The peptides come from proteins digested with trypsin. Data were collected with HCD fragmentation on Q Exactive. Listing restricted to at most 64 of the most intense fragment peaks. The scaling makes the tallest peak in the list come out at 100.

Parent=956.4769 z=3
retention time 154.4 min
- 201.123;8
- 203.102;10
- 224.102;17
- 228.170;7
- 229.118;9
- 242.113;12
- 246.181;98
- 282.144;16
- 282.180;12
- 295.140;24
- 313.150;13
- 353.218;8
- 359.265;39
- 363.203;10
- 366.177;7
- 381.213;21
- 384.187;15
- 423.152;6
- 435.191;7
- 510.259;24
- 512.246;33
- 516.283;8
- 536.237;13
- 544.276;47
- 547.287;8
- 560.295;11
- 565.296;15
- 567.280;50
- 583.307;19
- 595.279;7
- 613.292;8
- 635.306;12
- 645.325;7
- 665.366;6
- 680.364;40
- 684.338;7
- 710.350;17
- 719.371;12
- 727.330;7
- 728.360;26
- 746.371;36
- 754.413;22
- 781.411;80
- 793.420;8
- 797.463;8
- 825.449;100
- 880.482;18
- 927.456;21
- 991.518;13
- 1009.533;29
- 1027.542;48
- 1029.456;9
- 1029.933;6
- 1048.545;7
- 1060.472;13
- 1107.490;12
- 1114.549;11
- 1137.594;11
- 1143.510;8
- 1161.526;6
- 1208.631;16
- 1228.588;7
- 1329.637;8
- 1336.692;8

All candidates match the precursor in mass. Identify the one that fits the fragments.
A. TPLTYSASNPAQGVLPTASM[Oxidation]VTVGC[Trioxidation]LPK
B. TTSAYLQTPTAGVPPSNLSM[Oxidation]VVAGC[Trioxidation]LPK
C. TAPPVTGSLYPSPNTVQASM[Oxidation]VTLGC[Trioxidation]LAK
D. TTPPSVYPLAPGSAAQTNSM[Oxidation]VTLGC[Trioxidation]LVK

Chosen: D (TTPPSVYPLAPGSAAQTNSM[Oxidation]VTLGC[Trioxidation]LVK).

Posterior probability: 0.90
Fragment matches:
m/z 246.181: y2
m/z 359.265: y3
m/z 510.259: y4
m/z 567.280: y5
m/z 680.364: y6
m/z 781.411: y7
m/z 880.482: y8
m/z 1114.549: y10
m/z 1228.588: y11
m/z 1329.637: y12
m/z 203.102: b2
m/z 583.307: b6
m/z 746.371: b7
m/z 1027.542: b10
m/z 228.170: y2-H2O
m/z 282.144: b3-H2O
m/z 565.296: b6-H2O
m/z 728.360: b7-H2O
m/z 1009.533: b10-H2O
m/z 201.123: VT internal
m/z 224.102: PGS-H2O internal
m/z 242.113: PGS internal
m/z 282.180: PLA internal
m/z 313.150: APGS internal
m/z 381.213: PPSV internal
m/z 384.187: PGSAA internal
m/z 423.152: TLGC[Trioxidation] internal
m/z 435.191: SM[Oxidation]VT internal
m/z 512.246: PGSAAQ internal
m/z 544.276: PPSVY internal